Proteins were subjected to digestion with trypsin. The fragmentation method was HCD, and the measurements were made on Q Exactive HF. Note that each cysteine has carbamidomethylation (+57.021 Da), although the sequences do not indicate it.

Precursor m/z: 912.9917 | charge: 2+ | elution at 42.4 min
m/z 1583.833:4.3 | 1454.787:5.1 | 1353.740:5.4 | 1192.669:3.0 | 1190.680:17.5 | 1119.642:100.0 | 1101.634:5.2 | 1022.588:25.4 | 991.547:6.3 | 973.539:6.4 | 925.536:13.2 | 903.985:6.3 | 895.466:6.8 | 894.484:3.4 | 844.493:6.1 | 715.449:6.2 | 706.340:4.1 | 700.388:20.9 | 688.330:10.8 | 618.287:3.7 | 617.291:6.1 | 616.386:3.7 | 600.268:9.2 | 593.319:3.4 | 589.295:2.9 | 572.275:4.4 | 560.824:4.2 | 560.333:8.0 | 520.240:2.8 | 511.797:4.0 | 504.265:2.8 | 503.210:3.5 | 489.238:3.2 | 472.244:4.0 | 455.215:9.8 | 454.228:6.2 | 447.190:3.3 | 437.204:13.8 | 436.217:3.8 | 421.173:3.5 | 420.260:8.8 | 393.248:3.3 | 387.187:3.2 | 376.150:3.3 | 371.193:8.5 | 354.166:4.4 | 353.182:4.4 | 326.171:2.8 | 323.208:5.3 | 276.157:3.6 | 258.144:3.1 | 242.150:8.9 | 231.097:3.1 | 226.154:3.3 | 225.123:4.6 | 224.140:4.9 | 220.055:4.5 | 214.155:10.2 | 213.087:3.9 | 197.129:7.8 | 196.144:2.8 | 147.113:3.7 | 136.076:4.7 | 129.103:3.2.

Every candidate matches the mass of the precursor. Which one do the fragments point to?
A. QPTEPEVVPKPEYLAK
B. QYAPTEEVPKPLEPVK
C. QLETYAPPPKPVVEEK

C, that is, QLETYAPPPKPVVEEK. b and y ions matched in the spectrum: 1 for A, 1 for B and 16 for C.

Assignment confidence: 0.99
Marked peaks: y1-18 = 129.103; Y immonium = 136.076; y1 = 147.113; internal-PV = 197.129; internal-ET-18 = 213.087; a2 = 214.155; b2-18 = 224.140; b2-17 = 225.123; internal-PK = 226.154; internal-ET = 231.097; b2 = 242.150; y2-18 = 258.144; y2 = 276.157; internal-PPK = 323.208; b3-18 = 353.182; b3-17 = 354.166; b3 = 371.193; y3-18 = 387.187; internal-PPPK = 420.260; b4-18 = 454.228; b4-17 = 455.215; b4 = 472.244; y4 = 504.265; y9(2+) = 511.797; internal-PPPKPV = 616.386; b5-18 = 617.291; b6-18 = 688.330; y6 = 700.388; b6 = 706.340; precursor-18(2+) = 903.985; y8 = 925.536; y9 = 1022.588; y10-18 = 1101.634; y10 = 1119.642; y11 = 1190.680; y12 = 1353.740; y13 = 1454.787; y14 = 1583.833